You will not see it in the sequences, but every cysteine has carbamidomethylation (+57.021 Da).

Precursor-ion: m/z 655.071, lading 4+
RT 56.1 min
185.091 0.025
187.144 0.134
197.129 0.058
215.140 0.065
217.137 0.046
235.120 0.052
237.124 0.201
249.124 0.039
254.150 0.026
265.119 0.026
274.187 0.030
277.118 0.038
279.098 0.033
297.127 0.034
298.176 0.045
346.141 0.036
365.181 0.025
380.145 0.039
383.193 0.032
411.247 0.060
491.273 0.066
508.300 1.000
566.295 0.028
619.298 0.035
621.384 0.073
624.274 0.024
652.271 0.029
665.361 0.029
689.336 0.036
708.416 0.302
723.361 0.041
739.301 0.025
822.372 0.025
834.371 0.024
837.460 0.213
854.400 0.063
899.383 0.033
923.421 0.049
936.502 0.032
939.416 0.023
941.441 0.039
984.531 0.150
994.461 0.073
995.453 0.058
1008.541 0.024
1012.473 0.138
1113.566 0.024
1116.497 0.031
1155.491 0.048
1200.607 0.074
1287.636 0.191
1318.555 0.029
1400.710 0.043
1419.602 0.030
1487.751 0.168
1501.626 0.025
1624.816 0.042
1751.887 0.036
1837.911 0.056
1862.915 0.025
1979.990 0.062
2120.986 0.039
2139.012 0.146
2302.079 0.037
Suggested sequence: ITTYDADGVGHSISSEFESIPHVR
Confidence: 99%
Molecular formula: C114H173N31O40; Calculated mass: 2616.2456 Da; Bond coverage: 17 of 23; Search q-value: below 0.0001; Source protein: DNA-directed RNA polymerase subunit alpha (rpoA, A0A0B7GX48); Protein positions: 65-88; Measured neutral mass: 2616.255 Da
Assigned peaks: 508.300 y4, 708.416 y6, 837.460 y7, 237.124 int(TY-CO), 1287.636 y11, 1487.751 y13, 984.531 y8, 2139.012 y20, 187.144 a2, 1200.607 y10, 621.384 y5, 491.273 y4-NH3, 215.140 b2, 411.247 y3, 197.129 b2-H2O, 1837.911 y17, 235.120 int(PH), 298.176 b3-H2O, 1400.710 y12, 1624.816 y14, 249.124 int(EF-CO), 2120.986 y20-H2O, 380.145 int(TYD), 277.118 int(EF), 2302.079 y21, 279.098 int(YD), 274.187 y2, 265.119 int(TY), 1113.566 y9

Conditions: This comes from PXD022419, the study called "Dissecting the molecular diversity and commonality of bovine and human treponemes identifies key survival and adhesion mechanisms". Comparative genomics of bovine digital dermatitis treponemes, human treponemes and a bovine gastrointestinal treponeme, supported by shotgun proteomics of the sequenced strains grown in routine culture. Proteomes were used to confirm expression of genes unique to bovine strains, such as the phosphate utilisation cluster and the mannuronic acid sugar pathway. The sample: organism: Treponema phagedenis; material: cell pellet. Peptides were produced with trypsin as the protease. The instrument used was Q Exactive.